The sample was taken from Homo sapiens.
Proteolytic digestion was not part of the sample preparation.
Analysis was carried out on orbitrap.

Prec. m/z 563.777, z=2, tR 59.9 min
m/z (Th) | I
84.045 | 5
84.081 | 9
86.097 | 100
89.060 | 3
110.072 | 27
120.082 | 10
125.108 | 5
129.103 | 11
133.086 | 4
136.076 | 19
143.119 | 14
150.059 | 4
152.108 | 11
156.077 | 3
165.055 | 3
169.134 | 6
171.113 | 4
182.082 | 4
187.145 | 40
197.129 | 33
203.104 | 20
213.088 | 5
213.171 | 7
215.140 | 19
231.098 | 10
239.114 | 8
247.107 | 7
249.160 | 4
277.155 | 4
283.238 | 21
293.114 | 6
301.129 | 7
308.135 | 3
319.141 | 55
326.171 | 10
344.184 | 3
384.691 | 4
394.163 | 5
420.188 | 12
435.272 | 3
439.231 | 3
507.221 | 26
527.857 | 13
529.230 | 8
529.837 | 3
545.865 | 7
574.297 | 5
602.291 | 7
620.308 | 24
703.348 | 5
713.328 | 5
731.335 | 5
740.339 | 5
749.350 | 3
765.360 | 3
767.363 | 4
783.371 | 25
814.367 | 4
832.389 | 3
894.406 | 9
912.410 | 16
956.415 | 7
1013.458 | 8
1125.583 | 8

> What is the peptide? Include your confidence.
LTEYLSTHY [0.99]

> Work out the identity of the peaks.
182.082 [y1] | 319.141 [y2] | 420.188 [y3] | 507.221 [y4] | 620.308 [y5] | 783.371 [y6] | 912.410 [y7] | 1013.458 [y8] | 215.140 [b2] | 344.184 [b3] | 301.129 [y2-H2O] | 602.291 [y5-H2O] | 765.360 [y6-H2O] | 894.406 [y7-H2O] | 197.129 [b2-H2O] | 326.171 [b3-H2O] | 187.145 [a2] | 203.104 [internal TE-CO] | 213.088 [internal TE-H2O] | 231.098 [internal TE] | 239.114 [internal TH] | 249.160 [internal YL-CO] | 277.155 [internal YL] | 293.114 [internal EY] | 394.163 [internal TEY] | 439.231 [internal LSTH] | 84.045 [imm. E-H2O] | 86.097 [imm. L/I] | 110.072 [imm. H] | 136.076 [imm. Y]

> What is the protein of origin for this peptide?
Cytochrome b-c1 complex subunit 1, mitochondrial (UQCRC1, P31930), residues 216 to 224.

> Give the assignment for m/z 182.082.
The annotation at m/z 182.082 is y1, which stands for the last residue (Y), charge 1+.

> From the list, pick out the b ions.
b2 and b3.